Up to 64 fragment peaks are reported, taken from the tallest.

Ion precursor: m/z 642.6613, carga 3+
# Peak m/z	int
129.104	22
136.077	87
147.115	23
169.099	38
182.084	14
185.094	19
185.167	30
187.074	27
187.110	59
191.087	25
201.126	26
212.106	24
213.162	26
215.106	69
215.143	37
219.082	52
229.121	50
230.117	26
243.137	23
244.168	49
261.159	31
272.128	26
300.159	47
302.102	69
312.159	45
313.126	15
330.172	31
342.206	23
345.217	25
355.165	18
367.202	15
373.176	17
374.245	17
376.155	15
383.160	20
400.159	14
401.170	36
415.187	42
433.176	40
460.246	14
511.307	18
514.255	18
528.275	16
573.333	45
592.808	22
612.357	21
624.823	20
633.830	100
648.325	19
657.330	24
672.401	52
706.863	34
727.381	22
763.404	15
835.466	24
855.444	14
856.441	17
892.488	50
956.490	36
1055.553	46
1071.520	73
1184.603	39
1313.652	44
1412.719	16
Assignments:
129.104 y1-H2O
147.115 y1
187.110 a2
215.106 b2
261.159 y2
272.128 b3
300.159 int. GEI
302.102 int. DGE
312.159 int. IDT-H2O
330.172 int. IDT
342.206 int. EIV
373.176 a4
374.245 y3
383.160 b4-H2O
401.170 b4
415.187 int. DGEI
511.307 y4
514.255 b5
592.808 y10^2
612.357 y5
648.325 y11-H2O^2
657.330 y11^2
706.863 y12^2
727.381 y6
763.404 y13^2
855.444 b8
856.441 y15^2
956.490 y8
1071.520 b10
1184.603 y10
1313.652 y11
1412.719 y12
Best match: VDGEIVEIDTQDTHLNK, confident, 99%
Modified residues: none
Elemental formula: C81H132N22O32
Precursor mass error: +12.6 ppm
Cleavages seen: 15 of 16
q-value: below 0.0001
Protein match: UvrABC system protein A (uvrA, A0AB35FXW6)
Location: 181-197
Protein's organism: Leuconostoc gelidum
Measured neutral mass: 1924.962 Da
Order not shown by the fragments: V1-D2

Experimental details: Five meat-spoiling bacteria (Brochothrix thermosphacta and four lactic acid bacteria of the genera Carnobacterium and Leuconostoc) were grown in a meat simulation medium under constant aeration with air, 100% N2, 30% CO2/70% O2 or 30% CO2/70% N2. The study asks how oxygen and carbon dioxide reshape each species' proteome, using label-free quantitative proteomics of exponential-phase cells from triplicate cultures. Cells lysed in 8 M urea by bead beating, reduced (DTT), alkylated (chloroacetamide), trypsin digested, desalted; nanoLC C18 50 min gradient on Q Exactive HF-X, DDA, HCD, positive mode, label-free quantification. Conditions of this sample: material: bacterial cells; medium: meat simulation medium; time: exponential growth phase. Protease used: trypsin. Note that the data were acquired on Q Exactive HF-X with HCD fragmentation.